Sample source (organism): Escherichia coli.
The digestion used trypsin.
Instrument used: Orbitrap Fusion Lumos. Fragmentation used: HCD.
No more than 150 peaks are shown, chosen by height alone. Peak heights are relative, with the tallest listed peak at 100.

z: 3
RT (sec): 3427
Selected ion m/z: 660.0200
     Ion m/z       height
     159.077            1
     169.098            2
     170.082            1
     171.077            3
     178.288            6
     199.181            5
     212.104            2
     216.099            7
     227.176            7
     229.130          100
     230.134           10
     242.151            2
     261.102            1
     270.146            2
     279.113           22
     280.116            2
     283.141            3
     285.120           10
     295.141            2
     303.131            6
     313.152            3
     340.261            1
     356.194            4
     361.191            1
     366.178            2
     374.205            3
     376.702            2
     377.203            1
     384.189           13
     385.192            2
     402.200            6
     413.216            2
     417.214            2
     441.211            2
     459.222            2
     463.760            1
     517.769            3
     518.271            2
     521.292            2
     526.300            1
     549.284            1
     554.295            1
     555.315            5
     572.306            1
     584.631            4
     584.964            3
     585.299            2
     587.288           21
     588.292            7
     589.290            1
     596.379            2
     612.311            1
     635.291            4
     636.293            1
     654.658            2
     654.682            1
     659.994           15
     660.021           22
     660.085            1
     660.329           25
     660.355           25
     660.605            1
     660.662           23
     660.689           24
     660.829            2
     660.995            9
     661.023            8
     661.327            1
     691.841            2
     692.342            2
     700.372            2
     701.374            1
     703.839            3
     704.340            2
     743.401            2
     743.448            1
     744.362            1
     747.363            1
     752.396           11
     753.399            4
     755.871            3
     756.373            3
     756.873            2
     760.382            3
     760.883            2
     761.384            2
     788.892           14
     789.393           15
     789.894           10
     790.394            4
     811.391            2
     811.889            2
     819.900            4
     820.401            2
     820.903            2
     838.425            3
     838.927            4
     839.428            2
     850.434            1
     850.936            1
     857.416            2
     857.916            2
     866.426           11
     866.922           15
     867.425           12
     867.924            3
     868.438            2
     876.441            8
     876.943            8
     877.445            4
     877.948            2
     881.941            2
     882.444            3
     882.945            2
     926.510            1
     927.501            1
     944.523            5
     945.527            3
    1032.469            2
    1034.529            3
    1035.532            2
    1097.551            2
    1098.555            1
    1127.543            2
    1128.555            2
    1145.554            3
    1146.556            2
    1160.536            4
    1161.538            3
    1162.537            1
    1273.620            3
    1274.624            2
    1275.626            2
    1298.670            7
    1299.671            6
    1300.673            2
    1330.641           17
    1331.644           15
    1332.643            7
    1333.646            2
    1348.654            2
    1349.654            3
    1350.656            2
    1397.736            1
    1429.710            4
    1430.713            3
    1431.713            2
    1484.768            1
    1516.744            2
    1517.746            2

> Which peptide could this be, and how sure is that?
1. LLLQQFSNPANPEIHEK - 0.99

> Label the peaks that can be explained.
a2 199.181; b2 227.176; b3 340.261; y6^2 376.702; y6^2+i 377.203; y3 413.216; y9^2 517.769; y9^2+i 518.271; y4 526.300; y15^3 584.631; y15^3+i 584.964; y15^3+2i 585.299; b5 596.379; precursor^3 660.021; precursor^3+i 660.355; precursor^3+2i 660.689; precursor^3+3i 661.023; y12^2 691.841; y12^2+i 692.342; b6 743.448; y13-NH3^2 747.363; y6 752.396; y6+i 753.399; y13^2 755.871; y13^2+i 756.373; y13^2+2i 756.873; y14-NH3^2 811.391; y14-NH3^2+i 811.889; y14^2 819.900; y14^2+i 820.401; y14^2+2i 820.903; y15^2 876.441; y15^2+i 876.943; y15^2+2i 877.445; y15^2+3i 877.948; b8-H2O 926.510; b8-NH3 927.501; b8 944.523; b8+i 945.527; y9 1034.529; y9+i 1035.532